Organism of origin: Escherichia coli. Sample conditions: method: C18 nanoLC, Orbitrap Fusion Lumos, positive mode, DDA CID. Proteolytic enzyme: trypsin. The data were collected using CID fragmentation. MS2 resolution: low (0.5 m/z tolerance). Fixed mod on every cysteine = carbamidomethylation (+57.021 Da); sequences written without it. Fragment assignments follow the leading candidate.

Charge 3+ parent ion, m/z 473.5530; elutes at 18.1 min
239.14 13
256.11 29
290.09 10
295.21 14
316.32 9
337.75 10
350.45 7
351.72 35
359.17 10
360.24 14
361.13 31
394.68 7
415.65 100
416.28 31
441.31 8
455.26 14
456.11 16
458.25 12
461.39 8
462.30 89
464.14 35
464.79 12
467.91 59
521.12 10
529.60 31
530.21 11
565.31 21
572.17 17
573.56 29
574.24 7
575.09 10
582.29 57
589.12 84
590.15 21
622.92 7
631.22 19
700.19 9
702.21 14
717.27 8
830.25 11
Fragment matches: 290.09 -> y2 | 361.13 -> y3 | 589.12 -> y5 | 295.21 -> y5++ | 717.27 -> y6 | 359.17 -> y6++ | 394.68 -> y7++ | 582.29 -> y10++ | 256.11 -> b2 | 631.22 -> b5 | 316.32 -> b5++ | 702.21 -> b6 | 351.72 -> b6++ | 830.25 -> b7 | 415.65 -> b7++ | 529.60 -> b9++ | 565.31 -> b10++ | 622.92 -> b11++ | 572.17 -> y5-NH3 | 239.14 -> b2-NH3 | 590.15 -> y5 13C
Leading candidate: VRP(ox)DM(ox)AQNNADR (favoured, 75%)
Measured neutral mass: 1417.637 Da